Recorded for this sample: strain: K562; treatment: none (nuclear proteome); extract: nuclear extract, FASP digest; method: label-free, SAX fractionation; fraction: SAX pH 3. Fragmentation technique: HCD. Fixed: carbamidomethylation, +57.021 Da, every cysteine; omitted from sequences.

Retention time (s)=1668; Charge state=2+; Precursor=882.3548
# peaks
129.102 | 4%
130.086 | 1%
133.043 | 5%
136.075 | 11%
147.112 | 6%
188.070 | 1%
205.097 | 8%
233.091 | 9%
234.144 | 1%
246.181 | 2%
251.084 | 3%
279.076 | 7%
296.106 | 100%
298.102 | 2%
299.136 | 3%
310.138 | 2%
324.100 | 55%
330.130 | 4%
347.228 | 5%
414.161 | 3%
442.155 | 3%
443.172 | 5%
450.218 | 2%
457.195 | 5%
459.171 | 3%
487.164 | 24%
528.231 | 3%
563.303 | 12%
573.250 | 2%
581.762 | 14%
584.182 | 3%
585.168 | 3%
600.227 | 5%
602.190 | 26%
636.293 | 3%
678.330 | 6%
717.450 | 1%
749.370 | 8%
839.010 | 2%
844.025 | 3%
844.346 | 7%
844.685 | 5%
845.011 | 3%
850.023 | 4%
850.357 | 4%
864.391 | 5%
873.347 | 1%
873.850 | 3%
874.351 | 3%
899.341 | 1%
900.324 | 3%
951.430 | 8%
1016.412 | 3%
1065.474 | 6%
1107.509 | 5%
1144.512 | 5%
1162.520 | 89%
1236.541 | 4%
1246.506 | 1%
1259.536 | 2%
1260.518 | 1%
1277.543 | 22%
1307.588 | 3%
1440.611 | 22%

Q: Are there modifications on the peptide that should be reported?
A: No, nothing to report.

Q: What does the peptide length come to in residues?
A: 15 residues in total.

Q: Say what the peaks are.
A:
y1-H2O: 129.102
y1-NH3: 130.086
a1: 133.043
imm(Y): 136.075
y1: 147.112
y2: 246.181
a2: 296.106
internal PNS: 299.136
b2: 324.100
y3: 347.228
internal DPNS: 414.161
a3: 459.171
b3: 487.164
y5: 563.303
y11-NH3++: 573.250
y11++: 581.762
b4-H2O: 584.182
internal PNSDAD: 600.227
b4: 602.190
y6: 678.330
y7: 749.370
y8: 864.391
parent-H2O++: 873.347
parent-NH3++: 873.850
parent-NH3++ 13C: 874.351
b7: 900.324
y9: 951.430
y10: 1065.474
y11-H2O: 1144.512
y11: 1162.520
y12-H2O: 1259.536
y12-NH3: 1260.518
y12: 1277.543
y13: 1440.611

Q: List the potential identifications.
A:
  CYYDPNSDADSETVK (99%)

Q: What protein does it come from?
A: HAUS augmin-like complex subunit 4 (HAUS4, Q9H6D7), residues 181 to 195.

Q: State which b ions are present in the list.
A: b2, b3, b4 and b7.

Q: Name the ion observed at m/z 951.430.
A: m/z 951.430: y9, the last 9 residues (SDADSETVK), charge 1+.